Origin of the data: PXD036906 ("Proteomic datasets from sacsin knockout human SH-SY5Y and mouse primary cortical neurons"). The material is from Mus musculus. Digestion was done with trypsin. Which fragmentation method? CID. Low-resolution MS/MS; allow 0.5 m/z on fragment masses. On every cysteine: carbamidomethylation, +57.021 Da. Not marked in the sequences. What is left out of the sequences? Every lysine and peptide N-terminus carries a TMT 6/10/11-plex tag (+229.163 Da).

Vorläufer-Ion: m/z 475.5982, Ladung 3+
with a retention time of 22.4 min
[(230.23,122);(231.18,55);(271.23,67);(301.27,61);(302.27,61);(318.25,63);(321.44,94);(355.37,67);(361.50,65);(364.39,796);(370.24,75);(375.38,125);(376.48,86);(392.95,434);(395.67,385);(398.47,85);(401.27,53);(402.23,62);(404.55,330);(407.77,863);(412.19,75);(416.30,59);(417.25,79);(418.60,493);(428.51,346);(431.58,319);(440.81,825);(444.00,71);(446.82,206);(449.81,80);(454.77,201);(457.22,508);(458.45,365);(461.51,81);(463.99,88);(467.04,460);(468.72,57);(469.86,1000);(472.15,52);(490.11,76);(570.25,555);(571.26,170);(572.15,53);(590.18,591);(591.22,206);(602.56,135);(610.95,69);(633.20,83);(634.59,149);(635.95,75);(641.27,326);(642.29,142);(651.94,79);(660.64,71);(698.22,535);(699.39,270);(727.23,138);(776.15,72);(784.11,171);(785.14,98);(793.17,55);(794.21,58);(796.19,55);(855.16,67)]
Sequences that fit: {"AGVLAGHDNRVS": "99%"}
Modified residues: only the fixed ones
Elemental formula: C57[13C]4H102N19[15N]O19
Bonds covered: 8 of 11
Labelled peaks: y5 = 590.18, y6 = 727.23, y6(2+) = 364.39, y7 = 784.11, y7(2+) = 392.95, y8(2+) = 428.51, y11(3+) = 375.38, b3 = 457.22, b4 = 570.25, b5 = 641.27, b6 = 698.22, b7(2+) = 418.60, b10(2+) = 610.95, b10(3+) = 407.77, b11(3+) = 440.81, precursor-H2O(3+) = 469.86, b4 iso1 = 571.26, y5 iso1 = 591.22, b5 iso1 = 642.29, b6 iso1 = 699.39, y7 iso1 = 785.14